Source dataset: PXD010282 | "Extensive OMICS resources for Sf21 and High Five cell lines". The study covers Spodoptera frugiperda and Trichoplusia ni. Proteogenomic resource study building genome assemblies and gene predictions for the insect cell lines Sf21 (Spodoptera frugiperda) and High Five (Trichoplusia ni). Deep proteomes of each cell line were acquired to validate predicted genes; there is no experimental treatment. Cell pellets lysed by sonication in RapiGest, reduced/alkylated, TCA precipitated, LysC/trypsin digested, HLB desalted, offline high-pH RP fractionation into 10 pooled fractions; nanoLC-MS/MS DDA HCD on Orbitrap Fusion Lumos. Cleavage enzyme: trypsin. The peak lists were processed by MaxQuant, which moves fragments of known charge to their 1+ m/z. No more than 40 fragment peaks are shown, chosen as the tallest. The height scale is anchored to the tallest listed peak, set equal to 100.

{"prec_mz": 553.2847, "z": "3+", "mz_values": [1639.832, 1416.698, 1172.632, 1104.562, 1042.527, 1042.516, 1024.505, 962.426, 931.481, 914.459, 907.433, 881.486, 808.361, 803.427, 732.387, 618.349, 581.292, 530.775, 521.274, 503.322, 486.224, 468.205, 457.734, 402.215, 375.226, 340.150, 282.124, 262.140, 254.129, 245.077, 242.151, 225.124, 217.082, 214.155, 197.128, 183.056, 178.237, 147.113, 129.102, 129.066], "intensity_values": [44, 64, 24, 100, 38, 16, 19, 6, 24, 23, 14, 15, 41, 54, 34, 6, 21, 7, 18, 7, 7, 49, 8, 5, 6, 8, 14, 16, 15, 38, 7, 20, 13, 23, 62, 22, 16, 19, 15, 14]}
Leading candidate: QIDELQQANDKLDK, confident, 99%
Formula: C69H116N20O27 | Calculated monoisotopic mass: 1656.8319 Da | Error: +0.2 ppm | Matched intensity: 55% | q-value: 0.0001 | Neutral mass: 1656.832 Da | Order not fixed by the main ion series: Q1-I2, D3-E4, L5-Q6
Peak annotations: {"129.102": "y1-H2O", "147.113": "y1", "214.155": "a2", "217.082": "DE-CO internal", "225.124": "b2-NH3", "242.151": "b2", "245.077": "DE internal", "262.140": "y2", "340.150": "b3-NH3", "375.226": "y3", "402.215": "y7²⁺", "457.734": "y8-NH3²⁺", "468.205": "b4-H2O", "486.224": "b4", "503.322": "y4", "521.274": "y9-H2O²⁺", "581.292": "b5-H2O", "618.349": "y5", "732.387": "y6", "803.427": "y7", "914.459": "y8-NH3", "931.481": "y8", "1042.516": "y9-NH3", "1172.632": "y10", "1416.698": "y12"}